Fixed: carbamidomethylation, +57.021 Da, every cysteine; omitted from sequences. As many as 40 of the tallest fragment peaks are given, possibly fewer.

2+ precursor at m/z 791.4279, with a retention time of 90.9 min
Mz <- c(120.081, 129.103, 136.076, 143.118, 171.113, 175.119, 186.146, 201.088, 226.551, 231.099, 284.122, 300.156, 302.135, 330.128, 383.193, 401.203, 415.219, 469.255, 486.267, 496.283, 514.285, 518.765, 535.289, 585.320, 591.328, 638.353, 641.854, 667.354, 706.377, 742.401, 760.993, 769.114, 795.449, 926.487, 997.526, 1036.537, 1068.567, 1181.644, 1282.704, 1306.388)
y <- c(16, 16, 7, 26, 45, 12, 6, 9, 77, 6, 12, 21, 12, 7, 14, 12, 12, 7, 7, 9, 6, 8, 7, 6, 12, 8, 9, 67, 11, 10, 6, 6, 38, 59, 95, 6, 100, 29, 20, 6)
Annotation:
y1 +R	175.119
y3 +FF	469.255
y5 +PT	667.354
y6 +K	795.449
y7 +M	926.487
y8 +A	997.526
y9 +A	1068.567
y10 +L	1181.644
y10^2	591.328
y11 +T	1282.704
y11^2	641.854
y12^2 +E	706.377
b2 +VA	171.113
b3 +E	300.156
b4 +T	401.203
b5 +L	514.285
b6 +A	585.320
b4-H2O	383.193
b5-H2O	496.283
b7-H2O	638.353
a2	143.118
int(AE)	201.088
int(ET)	231.099
int(AET-H2O)	284.122
int(AET)	302.135
int(AETL)	415.219
immonium F	120.081
Best match: VAETLAAMKPTFFR (confidence 0.99)
Modified residues: none
Chemical formula: C73H116N18O19S
Theoretical neutral mass: 1580.8385 Da
Matched intensity: 80%
Bonds covered: 10 of 13
Observed mass: 1580.841 Da
Specificity: one end was not made by the enzyme

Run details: Source species: Fomitopsis pinicola. The proteins had been digested by trypsin. Which instrument? Orbitrap Exploris 480.